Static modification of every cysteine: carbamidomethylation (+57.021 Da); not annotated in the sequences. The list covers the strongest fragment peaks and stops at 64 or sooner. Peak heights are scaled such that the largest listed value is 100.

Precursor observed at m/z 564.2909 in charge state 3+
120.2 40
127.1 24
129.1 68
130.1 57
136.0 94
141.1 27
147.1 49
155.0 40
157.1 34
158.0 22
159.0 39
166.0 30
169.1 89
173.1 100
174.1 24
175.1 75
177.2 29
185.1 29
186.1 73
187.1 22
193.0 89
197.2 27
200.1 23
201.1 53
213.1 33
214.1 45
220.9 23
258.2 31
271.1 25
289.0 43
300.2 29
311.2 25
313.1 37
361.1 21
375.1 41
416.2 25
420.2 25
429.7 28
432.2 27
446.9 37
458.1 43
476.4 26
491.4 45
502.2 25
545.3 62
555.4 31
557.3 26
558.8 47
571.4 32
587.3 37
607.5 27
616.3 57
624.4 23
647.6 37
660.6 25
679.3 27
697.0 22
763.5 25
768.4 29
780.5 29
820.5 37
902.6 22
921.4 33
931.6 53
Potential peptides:
1. NVVM[Oxidation]PAAATGFAEQLR (secure)
Modified residues: oxidation on M4; Mass error: +0.0 ppm; Matched intensity: 27%; Order not fixed by the main ion series: N1-V2, M4-P5, Q14-L15
Identified fragments: 120.2 imm(F); 157.1 y(1)-H2O or b(3)++; 175.1 y(1); 186.1 a(2); 197.2 b(2)-NH3; 214.1 b(2); 271.1 y(2)-NH3; 313.1 b(3); 416.2 y(3); 432.2 a(4); 545.3 y(4); 557.3 b(5); 607.5 y(12)-H2O++; 616.3 y(5); 763.5 y(6); 820.5 y(7); 921.4 y(8)

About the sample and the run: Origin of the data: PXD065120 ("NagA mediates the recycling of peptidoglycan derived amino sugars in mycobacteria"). Organism: Mycolicibacterium smegmatis. Experimental condition: material: whole cells; medium: Middlebrook 7H9; time: mid-exponential phase (OD600 0.8); genotype: nagA deletion mutant. Peptides were generated by digestion with trypsin. The instrument used was Orbitrap Fusion. Fragment tolerance: 0.5 m/z.